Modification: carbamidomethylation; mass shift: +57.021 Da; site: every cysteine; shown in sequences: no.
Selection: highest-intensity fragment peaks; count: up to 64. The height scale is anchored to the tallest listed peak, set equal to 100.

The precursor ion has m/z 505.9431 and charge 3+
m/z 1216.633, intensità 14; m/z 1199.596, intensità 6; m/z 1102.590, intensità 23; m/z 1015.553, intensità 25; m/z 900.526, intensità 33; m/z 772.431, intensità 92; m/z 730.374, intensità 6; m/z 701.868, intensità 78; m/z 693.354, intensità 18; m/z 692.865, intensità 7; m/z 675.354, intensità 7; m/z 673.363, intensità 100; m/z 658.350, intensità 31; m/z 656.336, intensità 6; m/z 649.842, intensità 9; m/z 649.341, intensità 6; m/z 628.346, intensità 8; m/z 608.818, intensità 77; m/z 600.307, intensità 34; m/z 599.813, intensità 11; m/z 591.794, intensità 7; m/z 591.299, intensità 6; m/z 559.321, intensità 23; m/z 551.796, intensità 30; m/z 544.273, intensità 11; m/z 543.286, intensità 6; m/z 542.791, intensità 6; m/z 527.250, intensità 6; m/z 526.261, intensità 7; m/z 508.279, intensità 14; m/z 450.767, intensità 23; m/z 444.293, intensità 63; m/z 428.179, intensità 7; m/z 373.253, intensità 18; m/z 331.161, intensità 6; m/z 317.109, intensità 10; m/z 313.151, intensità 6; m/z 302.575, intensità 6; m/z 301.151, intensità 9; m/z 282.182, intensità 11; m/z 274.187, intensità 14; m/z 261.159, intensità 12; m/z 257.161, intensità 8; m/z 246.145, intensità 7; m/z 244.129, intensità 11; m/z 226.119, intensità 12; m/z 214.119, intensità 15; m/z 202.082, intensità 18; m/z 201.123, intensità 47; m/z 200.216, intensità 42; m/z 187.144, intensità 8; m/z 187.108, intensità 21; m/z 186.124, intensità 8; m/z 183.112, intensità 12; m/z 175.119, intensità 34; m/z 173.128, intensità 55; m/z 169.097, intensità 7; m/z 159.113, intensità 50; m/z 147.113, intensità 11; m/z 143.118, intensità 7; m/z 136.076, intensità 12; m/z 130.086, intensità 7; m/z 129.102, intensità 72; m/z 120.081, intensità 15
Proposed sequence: ISVNSDKVNDAVVR
Match probability: 0.99
Alternative assignments: none found
PTMs: none | Elemental formula: C63H110N20O23 | Error: +1.4 ppm | Share of listed intensity explained: 80% | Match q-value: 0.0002 | Species: Tenebrio molitor
Marked peaks: y6 at 673.363 | y7 at 772.431 | y13(2+) at 701.868 | y11(2+) at 608.818 | y4 at 444.293 | a2 at 173.128 | int. SV-28 at 159.113 | b2 at 201.123 | y11-17(2+) at 600.307 | y1 at 175.119 | y8 at 900.526 | y12(2+) at 658.350 | y10(2+) at 551.796 | y9 at 1015.553 | y10 at 1102.590 | y5 at 559.321 | y8(2+) at 450.767 | int. SV at 187.108 | int. NS at 202.082 | y3 at 373.253 | y13-17(2+) at 693.354 | int. VN at 214.119 | y11 at 1216.633 | y2 at 274.187 | y9(2+) at 508.279 | b2-18 at 183.112 | y11-18(2+) at 599.813 | b3-18 at 282.182 | int. DK at 244.129 | int. NSD at 317.109 | y12-17(2+) at 649.842 | int. SVN at 301.151 | int. VN-28 at 186.124 | y2-17 at 257.161 | int. SV-18 at 169.097 | y13-18(2+) at 692.865 | int. SDK at 331.161 | y11-17 at 1199.596 | y10-17(2+) at 543.286 | y12-18(2+) at 649.341 | y6-17 at 656.336 | y10-18(2+) at 542.791 | int. SDK-18 at 313.151

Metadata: Sample origin: Tenebrio molitor. Sample conditions: material: ovary; time: 1 days post-eclosion. Digestion protease: trypsin. Spectra were acquired by HCD fragmentation; the instrument was Q Exactive HF.